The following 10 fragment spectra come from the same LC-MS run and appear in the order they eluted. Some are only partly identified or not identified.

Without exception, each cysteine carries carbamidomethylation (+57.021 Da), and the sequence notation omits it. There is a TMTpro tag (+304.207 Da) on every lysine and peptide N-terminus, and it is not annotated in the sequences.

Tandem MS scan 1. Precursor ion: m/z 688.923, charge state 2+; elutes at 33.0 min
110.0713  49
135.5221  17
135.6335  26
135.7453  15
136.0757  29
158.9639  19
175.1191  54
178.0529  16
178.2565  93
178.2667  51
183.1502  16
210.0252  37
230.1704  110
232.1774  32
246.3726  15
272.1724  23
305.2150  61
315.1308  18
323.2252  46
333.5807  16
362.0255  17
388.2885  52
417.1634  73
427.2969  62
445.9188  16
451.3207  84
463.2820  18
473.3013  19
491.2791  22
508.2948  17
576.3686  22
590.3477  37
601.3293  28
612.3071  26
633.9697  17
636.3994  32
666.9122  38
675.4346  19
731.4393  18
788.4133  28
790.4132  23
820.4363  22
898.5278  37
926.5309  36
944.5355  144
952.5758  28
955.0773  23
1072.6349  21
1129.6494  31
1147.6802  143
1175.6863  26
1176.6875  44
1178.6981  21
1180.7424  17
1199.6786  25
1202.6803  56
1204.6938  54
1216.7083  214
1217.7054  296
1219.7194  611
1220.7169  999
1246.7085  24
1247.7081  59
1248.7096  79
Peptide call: not identified

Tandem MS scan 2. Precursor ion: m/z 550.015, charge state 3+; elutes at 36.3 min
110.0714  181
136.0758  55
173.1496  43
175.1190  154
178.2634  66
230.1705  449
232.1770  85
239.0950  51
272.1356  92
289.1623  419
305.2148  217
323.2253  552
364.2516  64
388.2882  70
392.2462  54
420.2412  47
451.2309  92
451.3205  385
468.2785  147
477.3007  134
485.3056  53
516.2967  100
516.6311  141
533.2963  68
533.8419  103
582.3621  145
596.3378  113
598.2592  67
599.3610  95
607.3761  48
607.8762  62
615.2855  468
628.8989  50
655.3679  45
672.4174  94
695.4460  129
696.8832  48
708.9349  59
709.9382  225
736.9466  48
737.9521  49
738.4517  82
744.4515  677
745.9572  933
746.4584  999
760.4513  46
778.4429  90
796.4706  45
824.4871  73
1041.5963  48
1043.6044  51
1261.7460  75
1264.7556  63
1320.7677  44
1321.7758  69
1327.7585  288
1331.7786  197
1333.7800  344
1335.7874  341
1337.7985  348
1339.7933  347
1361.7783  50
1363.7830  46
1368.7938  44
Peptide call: LERLHLMK
How sure: 0.25
Identified fragments:
110.0714  181 immonium H
136.0758  55 ?
173.1496  43 ?
175.1190  154 ?
178.2634  66 ?
230.1705  449 ?
232.1770  85 ?
239.0950  51 ?
272.1356  92 ?
289.1623  419 ?
305.2148  217 intact tag
323.2253  552 ?
364.2516  64 ?
388.2882  70 ?
392.2462  54 ?
420.2412  47 ?
451.2309  92 ?
451.3205  385 y1
468.2785  147 ?
477.3007  134 b5²⁺
485.3056  53 ?
516.2967  100 ?
516.6311  141 ?
533.2963  68 ?
533.8419  103 b6²⁺
582.3621  145 y2
596.3378  113 ?
598.2592  67 ?
599.3610  95 b7²⁺
607.3761  48 ?
607.8762  62 ?
615.2855  468 ?
628.8989  50 ?
655.3679  45 ?
672.4174  94 ?
695.4460  129 y3
696.8832  48 ?
708.9349  59 ?
709.9382  225 ?
736.9466  48 ?
737.9521  49 ?
738.4517  82 ?
744.4515  677 ?
745.9572  933 ?
746.4584  999 ?
760.4513  46 ?
778.4429  90 ?
796.4706  45 ?
824.4871  73 ?
1041.5963  48 ?
1043.6044  51 ?
1261.7460  75 ?
1264.7556  63 ?
1320.7677  44 ?
1321.7758  69 ?
1327.7585  288 ?
1331.7786  197 ?
1333.7800  344 ?
1335.7874  341 ?
1337.7985  348 ?
1339.7933  347 ?
1361.7783  50 ?
1363.7830  46 ?
1368.7938  44 ?

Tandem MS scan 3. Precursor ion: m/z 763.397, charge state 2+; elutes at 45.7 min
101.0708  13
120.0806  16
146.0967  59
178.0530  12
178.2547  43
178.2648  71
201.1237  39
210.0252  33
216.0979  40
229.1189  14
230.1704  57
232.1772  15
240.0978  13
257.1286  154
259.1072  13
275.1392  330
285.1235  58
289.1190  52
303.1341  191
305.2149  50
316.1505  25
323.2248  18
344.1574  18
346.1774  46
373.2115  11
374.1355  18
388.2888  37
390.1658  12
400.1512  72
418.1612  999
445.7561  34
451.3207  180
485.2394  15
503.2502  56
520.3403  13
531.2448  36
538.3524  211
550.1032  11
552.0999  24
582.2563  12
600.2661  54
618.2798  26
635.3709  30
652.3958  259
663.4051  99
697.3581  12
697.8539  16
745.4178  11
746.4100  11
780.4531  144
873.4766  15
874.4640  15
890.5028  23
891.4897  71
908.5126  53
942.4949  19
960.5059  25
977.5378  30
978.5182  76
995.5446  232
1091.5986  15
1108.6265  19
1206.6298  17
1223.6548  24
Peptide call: no reliable match

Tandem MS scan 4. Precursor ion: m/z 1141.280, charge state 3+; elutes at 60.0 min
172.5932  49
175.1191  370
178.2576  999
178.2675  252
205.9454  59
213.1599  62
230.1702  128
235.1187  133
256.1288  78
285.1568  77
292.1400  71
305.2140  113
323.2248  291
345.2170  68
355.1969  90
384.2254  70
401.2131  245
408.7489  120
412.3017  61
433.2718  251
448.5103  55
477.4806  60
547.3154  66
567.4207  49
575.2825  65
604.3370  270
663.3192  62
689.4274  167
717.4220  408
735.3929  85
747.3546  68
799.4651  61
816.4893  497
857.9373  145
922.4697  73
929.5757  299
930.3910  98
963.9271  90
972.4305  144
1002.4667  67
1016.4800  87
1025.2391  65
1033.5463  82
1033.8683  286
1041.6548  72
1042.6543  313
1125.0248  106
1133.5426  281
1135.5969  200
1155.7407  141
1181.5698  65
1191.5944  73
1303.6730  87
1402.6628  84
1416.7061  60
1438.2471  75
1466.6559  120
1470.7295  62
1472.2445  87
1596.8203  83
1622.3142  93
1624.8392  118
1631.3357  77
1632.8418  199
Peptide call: unidentified

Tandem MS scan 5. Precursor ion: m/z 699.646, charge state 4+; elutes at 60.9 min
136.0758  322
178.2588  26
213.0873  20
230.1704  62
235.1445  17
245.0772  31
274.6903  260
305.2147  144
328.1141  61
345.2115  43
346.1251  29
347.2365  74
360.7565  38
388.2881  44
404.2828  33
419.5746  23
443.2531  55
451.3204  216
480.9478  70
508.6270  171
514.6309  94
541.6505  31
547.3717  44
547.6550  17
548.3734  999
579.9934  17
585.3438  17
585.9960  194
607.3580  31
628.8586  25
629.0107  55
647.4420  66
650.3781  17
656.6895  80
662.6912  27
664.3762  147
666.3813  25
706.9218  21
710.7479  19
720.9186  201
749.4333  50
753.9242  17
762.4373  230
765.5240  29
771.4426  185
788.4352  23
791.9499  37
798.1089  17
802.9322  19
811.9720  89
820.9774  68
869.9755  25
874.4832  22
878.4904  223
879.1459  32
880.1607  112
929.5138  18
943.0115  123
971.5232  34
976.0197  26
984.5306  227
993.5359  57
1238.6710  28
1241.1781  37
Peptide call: no peptide assigned

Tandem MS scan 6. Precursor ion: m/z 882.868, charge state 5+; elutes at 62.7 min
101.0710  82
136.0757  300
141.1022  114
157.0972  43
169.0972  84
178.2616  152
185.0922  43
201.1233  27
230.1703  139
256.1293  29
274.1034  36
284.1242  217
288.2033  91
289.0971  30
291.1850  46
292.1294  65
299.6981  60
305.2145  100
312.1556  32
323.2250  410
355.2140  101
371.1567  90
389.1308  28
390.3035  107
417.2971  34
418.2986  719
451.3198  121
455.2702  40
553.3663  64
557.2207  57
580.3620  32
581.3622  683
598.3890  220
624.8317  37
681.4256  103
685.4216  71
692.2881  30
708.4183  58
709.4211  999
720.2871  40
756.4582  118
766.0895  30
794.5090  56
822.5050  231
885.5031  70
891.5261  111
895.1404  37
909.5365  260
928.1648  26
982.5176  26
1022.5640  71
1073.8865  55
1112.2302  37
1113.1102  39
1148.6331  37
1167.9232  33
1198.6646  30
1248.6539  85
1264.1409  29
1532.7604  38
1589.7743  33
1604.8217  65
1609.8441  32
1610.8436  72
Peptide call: not identified

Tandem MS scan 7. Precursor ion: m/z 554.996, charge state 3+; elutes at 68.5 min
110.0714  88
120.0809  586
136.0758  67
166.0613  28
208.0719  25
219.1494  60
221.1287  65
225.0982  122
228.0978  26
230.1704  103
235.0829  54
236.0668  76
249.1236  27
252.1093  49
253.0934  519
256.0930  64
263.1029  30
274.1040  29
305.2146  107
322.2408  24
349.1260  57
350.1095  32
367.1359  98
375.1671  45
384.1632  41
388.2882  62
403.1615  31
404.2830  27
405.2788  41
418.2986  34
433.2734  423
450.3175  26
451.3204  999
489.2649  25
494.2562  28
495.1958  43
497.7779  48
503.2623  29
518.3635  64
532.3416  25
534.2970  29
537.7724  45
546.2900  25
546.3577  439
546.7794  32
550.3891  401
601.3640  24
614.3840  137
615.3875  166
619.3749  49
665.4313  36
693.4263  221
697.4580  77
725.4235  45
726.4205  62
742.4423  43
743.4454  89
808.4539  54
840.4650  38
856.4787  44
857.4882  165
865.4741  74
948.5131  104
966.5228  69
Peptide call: not identified

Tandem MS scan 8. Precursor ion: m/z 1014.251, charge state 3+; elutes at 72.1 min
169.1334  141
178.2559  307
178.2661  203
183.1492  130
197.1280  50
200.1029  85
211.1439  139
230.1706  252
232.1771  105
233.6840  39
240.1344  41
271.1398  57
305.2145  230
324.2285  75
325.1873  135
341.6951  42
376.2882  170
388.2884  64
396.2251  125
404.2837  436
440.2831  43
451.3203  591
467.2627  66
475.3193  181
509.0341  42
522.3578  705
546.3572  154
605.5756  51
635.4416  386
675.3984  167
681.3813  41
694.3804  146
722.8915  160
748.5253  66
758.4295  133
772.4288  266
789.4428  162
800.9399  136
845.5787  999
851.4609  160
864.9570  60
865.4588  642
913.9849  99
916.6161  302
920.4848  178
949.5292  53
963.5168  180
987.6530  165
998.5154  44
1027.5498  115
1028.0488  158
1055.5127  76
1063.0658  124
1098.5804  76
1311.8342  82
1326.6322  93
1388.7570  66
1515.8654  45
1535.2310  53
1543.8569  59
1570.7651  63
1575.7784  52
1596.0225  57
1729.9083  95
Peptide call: no confident match

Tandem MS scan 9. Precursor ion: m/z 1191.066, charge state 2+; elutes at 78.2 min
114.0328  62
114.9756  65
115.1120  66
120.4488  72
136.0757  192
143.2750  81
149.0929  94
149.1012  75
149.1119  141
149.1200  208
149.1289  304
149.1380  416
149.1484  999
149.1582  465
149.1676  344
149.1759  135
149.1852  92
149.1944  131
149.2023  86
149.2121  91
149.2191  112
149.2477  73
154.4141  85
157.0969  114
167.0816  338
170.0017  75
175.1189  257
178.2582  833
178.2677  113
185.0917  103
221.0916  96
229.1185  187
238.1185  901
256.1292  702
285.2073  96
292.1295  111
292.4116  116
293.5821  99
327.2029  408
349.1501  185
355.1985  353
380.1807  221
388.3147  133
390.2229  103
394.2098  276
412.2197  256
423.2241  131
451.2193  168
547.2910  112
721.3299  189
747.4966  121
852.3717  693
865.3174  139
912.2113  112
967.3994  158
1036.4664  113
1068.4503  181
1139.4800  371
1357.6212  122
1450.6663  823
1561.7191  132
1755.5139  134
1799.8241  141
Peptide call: no confident match

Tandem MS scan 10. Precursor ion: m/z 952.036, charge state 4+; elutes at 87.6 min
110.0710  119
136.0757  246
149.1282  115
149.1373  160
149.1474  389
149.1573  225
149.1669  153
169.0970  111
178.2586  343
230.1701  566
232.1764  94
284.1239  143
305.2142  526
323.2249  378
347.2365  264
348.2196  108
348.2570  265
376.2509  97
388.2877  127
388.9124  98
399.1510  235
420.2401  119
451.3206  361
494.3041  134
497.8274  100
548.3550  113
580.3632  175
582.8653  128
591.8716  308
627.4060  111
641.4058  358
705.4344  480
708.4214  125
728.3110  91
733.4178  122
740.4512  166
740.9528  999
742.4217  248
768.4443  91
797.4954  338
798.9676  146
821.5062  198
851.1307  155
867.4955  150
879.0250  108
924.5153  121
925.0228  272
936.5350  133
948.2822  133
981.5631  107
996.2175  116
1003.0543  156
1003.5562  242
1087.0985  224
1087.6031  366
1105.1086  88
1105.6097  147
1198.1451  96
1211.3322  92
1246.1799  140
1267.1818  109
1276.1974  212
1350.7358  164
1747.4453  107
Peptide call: not identified

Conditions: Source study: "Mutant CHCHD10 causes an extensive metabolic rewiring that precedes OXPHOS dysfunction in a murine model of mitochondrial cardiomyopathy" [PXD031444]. The specimen is from Mus musculus. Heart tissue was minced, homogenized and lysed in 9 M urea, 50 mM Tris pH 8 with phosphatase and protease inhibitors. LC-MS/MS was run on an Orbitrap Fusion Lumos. The protein sample was treated with trypsin for digestion. The peptide ions were fragmented by HCD; the mass spectrometer was Orbitrap Fusion Lumos.